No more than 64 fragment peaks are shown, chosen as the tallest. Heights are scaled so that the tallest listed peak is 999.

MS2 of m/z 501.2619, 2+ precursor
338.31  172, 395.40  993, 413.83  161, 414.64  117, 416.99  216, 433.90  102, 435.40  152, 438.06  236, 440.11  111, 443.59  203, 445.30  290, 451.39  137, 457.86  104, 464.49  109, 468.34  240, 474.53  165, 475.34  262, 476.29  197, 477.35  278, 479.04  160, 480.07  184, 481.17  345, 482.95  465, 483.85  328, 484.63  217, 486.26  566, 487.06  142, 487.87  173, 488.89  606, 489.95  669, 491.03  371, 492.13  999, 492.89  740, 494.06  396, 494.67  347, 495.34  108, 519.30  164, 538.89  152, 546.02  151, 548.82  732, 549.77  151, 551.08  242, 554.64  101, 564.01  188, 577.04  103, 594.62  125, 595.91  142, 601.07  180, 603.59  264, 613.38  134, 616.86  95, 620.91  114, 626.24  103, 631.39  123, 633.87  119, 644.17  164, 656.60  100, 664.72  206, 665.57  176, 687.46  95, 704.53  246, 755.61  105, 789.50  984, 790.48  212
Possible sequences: {"IVGEQHYR": "90%"}
Formula: C44H68N14O13
Error: +0.2 ppm
Matched intensity: 23%
Bond coverage: 4 of 7
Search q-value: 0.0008
Neutral mass: 1000.509 Da
Residues whose order the peaks leave open: I1-V2, G3-E4, Y7-R8
What each peak is: 338.31 y2, 395.40 y6++, 475.34 y3, 492.13 p-H2O++, 603.59 y4, 789.50 y6, 790.48 y6 isotope

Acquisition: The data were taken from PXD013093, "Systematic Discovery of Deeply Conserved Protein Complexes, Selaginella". Taxon: Selaginella moellendorffii. Sample details: run type: fraction series; material: green tissue; extract: native protein extract, size exclusion chromatography; fraction: SEC fraction 04. Protease used: trypsin. Spectra were acquired on Orbitrap Fusion Lumos. Fragment masses are of low resolution, good to about 0.5 m/z.